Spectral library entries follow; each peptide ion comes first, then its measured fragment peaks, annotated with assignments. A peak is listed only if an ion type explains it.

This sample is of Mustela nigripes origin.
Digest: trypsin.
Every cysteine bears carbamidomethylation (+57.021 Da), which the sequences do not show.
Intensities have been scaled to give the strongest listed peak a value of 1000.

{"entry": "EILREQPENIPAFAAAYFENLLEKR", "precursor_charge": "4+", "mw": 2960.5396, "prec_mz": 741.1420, "ions": [[175.119, 475, "y1"], [215.139, 324, "a2"], [303.213, 240, "y2"], [316.165, 489, "int PAF"], [341.145, 621, "int PEN"], [387.203, 373, "int PAFA"], [458.238, 325, "int PAFAA"], [529.279, 328, "int PAFAAA"], [677.363, 194, "y11(2+)"], [677.865, 217, "y11(2+) M+1"], [751.409, 703, "b6-18"], [769.420, 746, "b6"], [772.464, 263, "y6"], [786.416, 310, "y13(2+)"], [786.916, 339, "y13(2+) M+1"], [821.930, 176, "y14(2+)"], [822.432, 224, "y14(2+) M+1"], [870.461, 969, "y15(2+)"], [901.508, 393, "y7"], [995.514, 359, "b8"], [1048.576, 741, "y8"], [1091.550, 291, "b9-18"], [1109.558, 1000, "b9"], [1194.643, 474, "a10"], [1211.640, 857, "y9"], [1222.633, 254, "b10"], [1282.676, 703, "y10"], [1353.715, 543, "y11"], [1424.756, 354, "y12"]]}
Match confidence: 99%

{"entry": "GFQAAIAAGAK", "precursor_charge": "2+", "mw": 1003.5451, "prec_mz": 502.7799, "ions": [[177.103, 1000, "a2"], [200.105, 143, "int AAG"], [205.098, 305, "b2"], [271.143, 145, "int QAA"], [275.172, 230, "y3"], [333.156, 316, "b3"], [346.210, 314, "y4"], [417.248, 555, "y5"], [530.331, 260, "y6"], [601.366, 515, "y7"], [672.405, 833, "y8"], [800.465, 311, "y9"]]}
Match confidence: 99%